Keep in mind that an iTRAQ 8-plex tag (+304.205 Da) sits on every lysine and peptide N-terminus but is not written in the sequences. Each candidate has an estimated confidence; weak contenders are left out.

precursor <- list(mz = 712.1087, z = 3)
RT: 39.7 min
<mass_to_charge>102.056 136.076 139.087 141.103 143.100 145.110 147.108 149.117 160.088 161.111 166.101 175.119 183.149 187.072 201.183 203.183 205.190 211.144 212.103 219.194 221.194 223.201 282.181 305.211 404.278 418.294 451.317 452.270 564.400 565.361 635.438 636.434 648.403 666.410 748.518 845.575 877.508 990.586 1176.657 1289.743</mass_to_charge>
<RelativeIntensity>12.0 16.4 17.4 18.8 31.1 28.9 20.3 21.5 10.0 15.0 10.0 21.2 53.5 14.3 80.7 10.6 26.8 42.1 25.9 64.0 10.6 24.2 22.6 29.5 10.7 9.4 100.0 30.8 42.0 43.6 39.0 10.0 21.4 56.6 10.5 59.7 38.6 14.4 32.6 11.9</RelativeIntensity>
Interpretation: FITPNIGELPLALK (confident, 99%)
Molecular formula: C87[13C]14H168N22[15N]2O25 | Theoretical neutral mass: 2133.3023 Da | Precursor mass error: +0.9 ppm | Intensity explained: 58% | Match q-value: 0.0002 | Source protein: Cytoskeleton associated protein 5 (A0A3Q1HL03) | Organism: Acanthochromis polyacanthus
Fragment annotation: E immonium = 102.056 | int LP-28 = 183.149 | int GE = 187.072 | int LP = 211.144 | int PN = 212.103 | int PLA = 282.181 | tag ion = 305.211 | y1 = 451.317 | y2 = 564.400 | b2 = 565.361 | y3 = 635.438 | b3-18 = 648.403 | b3 = 666.410 | y4 = 748.518 | y5 = 845.575 | b5 = 877.508 | b6 = 990.586 | b8 = 1176.657 | b9 = 1289.743

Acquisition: Derived from Acanthochromis polyacanthus. Whole brain proteins from AllPrep flow-through, acetone precipitated, urea lysis, trypsin digestion, Sep-Pak desalting, iTRAQ 8-plex labelling of pooled samples, SCX fractionation into 15 fractions, nanoLC-MS/MS on Q Exactive HF, positive mode, top-10 HCD, three technical replicates. Experimental condition: material: whole brain; time: juvenile, 5 weeks old; extract: protein, tryptic peptides, SCX fractionated; mixed channels: control and elevated CO2 (short-term, long-term, inter-generational) for sensitive and tolerant parental phenotypes. Enzyme used for proteolysis: trypsin. Acquisition instrument: Q Exactive HF.